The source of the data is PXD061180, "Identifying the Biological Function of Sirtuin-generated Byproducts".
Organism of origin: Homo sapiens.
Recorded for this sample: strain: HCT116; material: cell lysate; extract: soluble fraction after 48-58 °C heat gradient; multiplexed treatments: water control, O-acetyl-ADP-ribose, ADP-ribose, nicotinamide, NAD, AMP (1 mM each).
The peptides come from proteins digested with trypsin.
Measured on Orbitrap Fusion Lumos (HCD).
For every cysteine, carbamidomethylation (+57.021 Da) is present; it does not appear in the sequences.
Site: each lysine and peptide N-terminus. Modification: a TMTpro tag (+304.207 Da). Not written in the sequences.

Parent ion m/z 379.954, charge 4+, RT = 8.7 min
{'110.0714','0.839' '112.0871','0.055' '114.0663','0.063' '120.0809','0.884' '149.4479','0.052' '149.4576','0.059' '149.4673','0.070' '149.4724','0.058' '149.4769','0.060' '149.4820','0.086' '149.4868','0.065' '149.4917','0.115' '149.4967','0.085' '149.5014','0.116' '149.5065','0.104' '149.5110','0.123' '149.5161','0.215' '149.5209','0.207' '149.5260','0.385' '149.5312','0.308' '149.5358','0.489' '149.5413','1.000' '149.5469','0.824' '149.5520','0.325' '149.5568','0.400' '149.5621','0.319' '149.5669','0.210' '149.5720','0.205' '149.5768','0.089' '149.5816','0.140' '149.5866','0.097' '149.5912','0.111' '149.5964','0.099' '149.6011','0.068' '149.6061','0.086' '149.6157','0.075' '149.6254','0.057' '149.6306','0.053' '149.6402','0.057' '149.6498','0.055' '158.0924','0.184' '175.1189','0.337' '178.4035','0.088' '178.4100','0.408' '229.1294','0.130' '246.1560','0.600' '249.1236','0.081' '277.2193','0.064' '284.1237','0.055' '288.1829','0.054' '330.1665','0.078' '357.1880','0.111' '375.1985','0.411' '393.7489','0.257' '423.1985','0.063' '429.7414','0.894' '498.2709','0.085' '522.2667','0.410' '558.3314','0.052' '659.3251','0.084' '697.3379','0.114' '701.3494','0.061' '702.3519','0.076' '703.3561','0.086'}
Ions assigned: 175.1189 is y1 | 246.1560 is y2 | 375.1985 is y3 | 522.2667 is y4 | 659.3251 is y5 | 330.1665 is y5^2 | 423.1985 is y7^2 | 288.1829 is b2^2 | 429.7414 is b5^2 | 498.2709 is b6^2 | 158.0924 is y1-NH3 | 229.1294 is y2-NH3 | 357.1880 is y3-H2O | 558.3314 is b2-NH3 | 284.1237 is int. PAD | 110.0714 is immonium H | 112.0871 is immonium R-NH3 | 120.0809 is immonium F
Leading candidate: NRPADHFEAR
Estimated confidence: 0.99
Chemical formula: C59[13C]7H102N20[15N]2O19
Explained intensity: 39%
Cleavages seen: 7 of 9
Species: Homo sapiens
Precursor neutral mass: 1515.787 Da
Cleavage: one end was not made by the enzyme
Residues the ladder does not order: N1-R2, A4-D5